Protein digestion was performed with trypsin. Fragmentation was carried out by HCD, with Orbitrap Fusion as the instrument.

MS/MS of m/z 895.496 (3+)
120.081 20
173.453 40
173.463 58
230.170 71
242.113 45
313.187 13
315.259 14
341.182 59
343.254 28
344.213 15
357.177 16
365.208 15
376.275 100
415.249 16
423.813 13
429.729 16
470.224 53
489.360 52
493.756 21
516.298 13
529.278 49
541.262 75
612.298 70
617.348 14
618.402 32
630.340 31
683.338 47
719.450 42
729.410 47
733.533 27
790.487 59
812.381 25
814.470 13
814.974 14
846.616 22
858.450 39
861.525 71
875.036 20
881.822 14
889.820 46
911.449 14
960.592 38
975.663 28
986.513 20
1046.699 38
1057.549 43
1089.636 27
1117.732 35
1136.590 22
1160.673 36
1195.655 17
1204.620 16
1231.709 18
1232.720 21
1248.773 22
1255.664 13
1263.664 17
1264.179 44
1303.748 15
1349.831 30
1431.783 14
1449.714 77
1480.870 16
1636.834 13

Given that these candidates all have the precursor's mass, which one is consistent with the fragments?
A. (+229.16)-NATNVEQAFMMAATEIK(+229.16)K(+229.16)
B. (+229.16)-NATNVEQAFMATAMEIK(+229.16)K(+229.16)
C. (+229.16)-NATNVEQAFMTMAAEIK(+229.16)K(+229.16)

C.

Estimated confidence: 0.99
Annotated peaks: 376.275 y1 +K(+229.16), 733.533 y2 +K(+229.16), 846.616 y3 +I, 423.813 y3^2+, 975.663 y4 +E, 1046.699 y5 +A, 1117.732 y6 +A, 1248.773 y7 +M, 1349.831 y8 +T, 1480.870 y9 +M, 814.470 y10^2+ +F, 344.213 b1 +(+229.16)-N, 415.249 b2 +A, 516.298 b3 +T, 630.340 b4 +N, 729.410 b5 +V, 858.450 b6 +E, 986.513 b7 +Q, 1057.549 b8 +A, 1204.620 b9 +F, 889.820 prec-NH3^3+, 357.177 internal VEQ, 120.081 F immonium, 230.170 cleaved tag, 814.974 y10^2+ iso1